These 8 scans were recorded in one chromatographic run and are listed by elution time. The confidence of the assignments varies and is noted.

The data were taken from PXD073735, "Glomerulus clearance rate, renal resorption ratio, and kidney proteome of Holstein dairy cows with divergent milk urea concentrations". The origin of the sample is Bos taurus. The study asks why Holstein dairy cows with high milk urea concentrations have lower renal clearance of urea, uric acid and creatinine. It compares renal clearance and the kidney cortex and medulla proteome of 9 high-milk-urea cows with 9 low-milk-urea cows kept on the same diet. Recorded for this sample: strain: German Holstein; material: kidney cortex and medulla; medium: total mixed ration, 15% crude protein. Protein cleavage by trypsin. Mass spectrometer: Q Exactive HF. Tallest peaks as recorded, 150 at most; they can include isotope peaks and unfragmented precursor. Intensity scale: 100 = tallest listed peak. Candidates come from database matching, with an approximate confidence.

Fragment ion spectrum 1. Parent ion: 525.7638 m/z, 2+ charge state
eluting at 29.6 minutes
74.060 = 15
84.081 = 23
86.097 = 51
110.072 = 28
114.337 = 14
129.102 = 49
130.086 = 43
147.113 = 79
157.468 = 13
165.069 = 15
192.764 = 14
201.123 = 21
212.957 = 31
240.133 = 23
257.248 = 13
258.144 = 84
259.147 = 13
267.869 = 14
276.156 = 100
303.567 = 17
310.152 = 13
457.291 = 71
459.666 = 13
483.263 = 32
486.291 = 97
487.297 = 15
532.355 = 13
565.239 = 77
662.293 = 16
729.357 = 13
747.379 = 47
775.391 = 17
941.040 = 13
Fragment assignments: 147.11 = y1, 276.16 = y2, 486.29 = y4, 258.14 = b3, 565.24 = b5, 662.29 = b6, 129.10 = y1-H2O, 130.09 = y1-NH3, 240.13 = b3-H2O, 84.08 = imm. K-NH3, 86.10 = imm. L/I, 259.15 = b3 isotope, 487.30 = y4 isotope
Best hit: SGIRC(triox)PIEK
Est. probability: 0.30
Next best: EKSWMLEK (0.15)
More than one peptide fits the precursor and some of the fragments.
Precursor neutral mass: 1049.513 Da

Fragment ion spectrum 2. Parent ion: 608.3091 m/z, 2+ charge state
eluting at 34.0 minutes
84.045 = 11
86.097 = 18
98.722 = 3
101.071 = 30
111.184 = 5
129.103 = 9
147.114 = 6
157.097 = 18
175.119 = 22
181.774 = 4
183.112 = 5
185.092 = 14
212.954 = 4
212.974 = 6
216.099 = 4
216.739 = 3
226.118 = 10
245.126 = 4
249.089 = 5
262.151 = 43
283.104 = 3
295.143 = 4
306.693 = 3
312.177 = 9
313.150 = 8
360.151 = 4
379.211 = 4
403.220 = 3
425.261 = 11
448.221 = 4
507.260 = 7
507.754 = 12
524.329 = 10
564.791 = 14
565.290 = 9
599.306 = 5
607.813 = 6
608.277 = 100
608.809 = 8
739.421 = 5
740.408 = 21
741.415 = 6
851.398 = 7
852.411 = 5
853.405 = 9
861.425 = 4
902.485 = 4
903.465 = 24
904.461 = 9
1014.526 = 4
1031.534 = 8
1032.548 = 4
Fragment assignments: 175.12 = y1, 312.18 = y2, 425.26 = y3, 524.33 = y4, 740.41 = y6, 903.47 = y7, 564.79 = y9^2+, 185.09 = b2, 313.15 = b3, 507.26 = y8-H2O^2+, 507.75 = y8-NH3^2+, 157.10 = a2, 599.31 = prec-H2O^2+, 226.12 = int(PQ), 84.05 = imm. Q-NH3, 86.10 = imm. L/I, 101.07 = imm. Q, 565.29 = y9^2+ isotope, 741.42 = y6 isotope, 904.46 = y7 isotope
Best hit: SPQYSQ(deam)VIHR
Est. probability: 0.98
Next best: none in contention
Species: Bos taurus | Precursor neutral mass: 1214.604 Da

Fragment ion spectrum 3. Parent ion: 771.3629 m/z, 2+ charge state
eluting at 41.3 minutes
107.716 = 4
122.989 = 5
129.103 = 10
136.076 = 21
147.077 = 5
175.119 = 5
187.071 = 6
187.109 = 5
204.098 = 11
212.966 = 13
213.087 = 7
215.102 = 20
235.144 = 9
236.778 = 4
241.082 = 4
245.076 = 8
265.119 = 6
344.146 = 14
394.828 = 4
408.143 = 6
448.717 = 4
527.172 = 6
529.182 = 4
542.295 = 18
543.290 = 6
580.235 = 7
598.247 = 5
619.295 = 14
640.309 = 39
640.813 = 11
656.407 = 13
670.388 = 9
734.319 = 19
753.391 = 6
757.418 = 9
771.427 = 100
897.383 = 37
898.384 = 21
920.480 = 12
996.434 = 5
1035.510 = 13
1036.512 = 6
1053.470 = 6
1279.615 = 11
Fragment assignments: 147.08 = y1, 204.10 = y2, 542.30 = y5, 670.39 = y6, 757.42 = y7, 920.48 = y8, 1035.51 = y9, 215.10 = b2, 344.15 = b3, 187.07 = y2-NH3, 187.11 = a2, 408.14 = int(DEY), 136.08 = imm. Y, 1036.51 = y9 isotope
Best hit: VDEYDYSKPIQGQ
Est. probability: 0.99
Next best: none in contention
Precursor neutral mass: 1540.711 Da

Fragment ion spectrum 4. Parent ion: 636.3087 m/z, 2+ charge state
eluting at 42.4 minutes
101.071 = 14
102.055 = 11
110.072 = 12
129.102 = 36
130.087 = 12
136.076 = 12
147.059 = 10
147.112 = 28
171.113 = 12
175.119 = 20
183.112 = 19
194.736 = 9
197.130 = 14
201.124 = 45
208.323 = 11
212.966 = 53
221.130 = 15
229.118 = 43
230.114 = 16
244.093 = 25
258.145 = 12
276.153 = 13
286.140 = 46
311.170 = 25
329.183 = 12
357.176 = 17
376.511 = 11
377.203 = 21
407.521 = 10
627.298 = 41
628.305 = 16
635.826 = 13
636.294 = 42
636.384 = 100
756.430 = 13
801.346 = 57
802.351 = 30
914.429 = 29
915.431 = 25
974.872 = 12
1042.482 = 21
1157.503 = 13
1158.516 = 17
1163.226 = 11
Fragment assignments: 147.11 = y1, 276.15 = y2, 377.20 = y3, 627.30 = y5, 801.35 = y6, 914.43 = y7, 1042.48 = y9, 1157.50 = y10, 229.12 = b2, 286.14 = b3, 357.18 = b4, 129.10 = y1-H2O, 130.09 = y1-NH3, 201.12 = a2, 258.15 = a3, 329.18 = a4, 244.09 = int(DGA), 102.06 = imm. E, 136.08 = imm. Y, 628.31 = y5 isotope, 802.35 = y6 isotope, 915.43 = y7 isotope, 1158.52 = y10 isotope
Best hit: LDGALC(pam)SYTEK at M+1
Est. probability: 0.90
Next best: none in contention
Species: Bos taurus | Precursor neutral mass: 1270.603 Da (M+1 peak)

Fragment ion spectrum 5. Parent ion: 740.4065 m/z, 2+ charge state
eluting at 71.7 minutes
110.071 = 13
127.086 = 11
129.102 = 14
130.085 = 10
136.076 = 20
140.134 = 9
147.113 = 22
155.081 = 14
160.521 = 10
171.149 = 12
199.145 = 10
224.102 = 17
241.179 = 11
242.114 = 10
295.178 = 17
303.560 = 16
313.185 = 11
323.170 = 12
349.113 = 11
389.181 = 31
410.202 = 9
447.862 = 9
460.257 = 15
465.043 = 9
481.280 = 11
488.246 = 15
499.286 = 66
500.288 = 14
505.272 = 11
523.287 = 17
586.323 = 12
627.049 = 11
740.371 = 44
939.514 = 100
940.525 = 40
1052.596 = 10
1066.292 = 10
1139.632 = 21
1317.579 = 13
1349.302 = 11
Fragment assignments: 147.11 = y1, 499.29 = y5, 586.32 = y6, 939.51 = y9, 1052.60 = y10, 1139.63 = y11, 155.08 = b2, 242.11 = b3, 129.10 = y1-H2O, 130.09 = y1-NH3, 481.28 = y5-H2O, 224.10 = b3-H2O, 323.17 = b4-H2O, 410.20 = b5-H2O, 523.29 = b6-H2O, 127.09 = a2, 500.29 = y5 isotope, 940.53 = y9 isotope
Best hit: GPSVSIPE(me)LSPPGTK
Est. probability: 0.85
Next best: none in contention
Species: Bos taurus | Precursor neutral mass: 1478.798 Da

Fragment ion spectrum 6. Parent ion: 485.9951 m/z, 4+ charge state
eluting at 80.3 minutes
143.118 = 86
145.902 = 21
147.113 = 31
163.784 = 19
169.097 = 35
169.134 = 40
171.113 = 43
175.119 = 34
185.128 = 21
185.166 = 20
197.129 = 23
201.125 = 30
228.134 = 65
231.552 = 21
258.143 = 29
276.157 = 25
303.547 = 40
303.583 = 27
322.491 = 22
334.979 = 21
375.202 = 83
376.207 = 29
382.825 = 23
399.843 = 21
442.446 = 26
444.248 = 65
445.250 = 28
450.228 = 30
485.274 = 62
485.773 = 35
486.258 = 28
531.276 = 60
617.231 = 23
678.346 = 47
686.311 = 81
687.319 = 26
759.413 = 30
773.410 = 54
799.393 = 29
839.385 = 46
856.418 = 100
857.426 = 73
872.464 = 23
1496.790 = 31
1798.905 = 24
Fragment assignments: 147.11 = y1, 276.16 = y2, 444.25 = y4, 531.28 = y5, 678.35 = y6, 228.13 = b2, 375.20 = b3, 258.14 = y2-H2O, 799.39 = b7-NH3, 856.42 = b8-NH3, 376.21 = b3 isotope, 445.25 = y4 isotope, 857.43 = b8-NH3 isotope
Best hit: INFLVNN(deam)GGGQFFSPAEK at M+1
Est. probability: 0.60
Next best: INFLVN(deam)NGGGQFFSPAEK at M+1 (0.20)
Species: Bos taurus | Precursor neutral mass: 1939.951 Da (M+1 peak)

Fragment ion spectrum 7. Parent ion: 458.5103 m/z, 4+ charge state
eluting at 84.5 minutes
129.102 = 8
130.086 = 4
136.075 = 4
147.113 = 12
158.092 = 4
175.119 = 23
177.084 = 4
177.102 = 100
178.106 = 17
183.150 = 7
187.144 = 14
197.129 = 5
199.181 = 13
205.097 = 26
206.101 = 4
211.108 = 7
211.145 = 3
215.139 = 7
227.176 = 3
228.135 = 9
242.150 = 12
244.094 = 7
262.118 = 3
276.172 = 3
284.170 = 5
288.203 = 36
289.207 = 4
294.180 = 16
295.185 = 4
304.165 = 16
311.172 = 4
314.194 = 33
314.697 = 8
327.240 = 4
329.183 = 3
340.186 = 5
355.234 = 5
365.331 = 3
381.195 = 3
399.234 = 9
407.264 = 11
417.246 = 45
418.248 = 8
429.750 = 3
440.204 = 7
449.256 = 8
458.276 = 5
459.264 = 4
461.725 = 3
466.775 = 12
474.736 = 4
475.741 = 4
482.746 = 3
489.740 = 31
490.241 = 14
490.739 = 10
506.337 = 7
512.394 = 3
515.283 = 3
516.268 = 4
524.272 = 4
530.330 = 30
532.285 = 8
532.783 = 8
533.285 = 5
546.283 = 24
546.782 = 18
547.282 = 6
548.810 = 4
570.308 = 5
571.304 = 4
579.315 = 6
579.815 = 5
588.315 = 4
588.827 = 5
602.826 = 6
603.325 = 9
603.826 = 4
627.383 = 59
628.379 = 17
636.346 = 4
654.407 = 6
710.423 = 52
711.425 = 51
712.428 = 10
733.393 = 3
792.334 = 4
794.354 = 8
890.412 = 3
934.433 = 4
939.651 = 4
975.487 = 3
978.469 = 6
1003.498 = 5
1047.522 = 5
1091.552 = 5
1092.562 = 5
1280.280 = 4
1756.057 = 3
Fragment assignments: 175.12 = y1, 288.20 = y2, 417.25 = y3, 530.33 = y4, 627.38 = y5, 314.19 = y5^2+, 588.32 = y10^2+, 228.14 = b2, 329.18 = b3, 158.09 = y1-NH3, 399.23 = y3-H2O, 515.28 = y9-H2O^2+, 579.32 = y10-H2O^2+, 636.35 = y11-NH3^2+, 211.11 = b2-NH3, 311.17 = b3-H2O, 340.19 = int(PLE), 289.21 = y2 isotope, 314.70 = y5^2+ isotope, 418.25 = y3 isotope, 579.82 = y10-H2O^2+ isotope
Best hit: VQTLTLQDGLIPLEIR + a sodium ion in place of a proton (+21.982 Da) (site open)
Est. probability: 0.90
Next best: none in contention
Species: Bos taurus | Precursor neutral mass: 1830.012 Da

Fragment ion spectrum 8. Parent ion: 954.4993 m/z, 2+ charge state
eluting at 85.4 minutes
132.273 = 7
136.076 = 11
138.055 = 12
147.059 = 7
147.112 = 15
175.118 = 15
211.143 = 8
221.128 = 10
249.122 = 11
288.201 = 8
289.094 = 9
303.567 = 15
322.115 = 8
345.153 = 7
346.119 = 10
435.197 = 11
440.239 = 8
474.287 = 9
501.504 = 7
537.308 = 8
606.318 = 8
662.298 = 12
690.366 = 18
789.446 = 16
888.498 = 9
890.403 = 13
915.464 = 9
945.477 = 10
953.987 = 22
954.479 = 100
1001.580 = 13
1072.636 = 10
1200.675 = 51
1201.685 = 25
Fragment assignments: 147.11 = y1, 474.29 = y4, 690.37 = y6, 888.50 = y8, 1001.58 = y9, 1072.64 = y10, 1200.68 = y12, 249.12 = b2, 345.15 = b3-H2O, 221.13 = a2, 945.48 = prec-NH3^2+, 289.09 = int(NC(pam)), 346.12 = int(NC(pam)G), 1201.69 = y12 isotope
Best hit: TFNC(pam)GIGAALVVSEDLVK at M+1
Est. probability: 0.95
Next best: none in contention
Species: Bos taurus | Precursor neutral mass: 1906.984 Da (M+1 peak)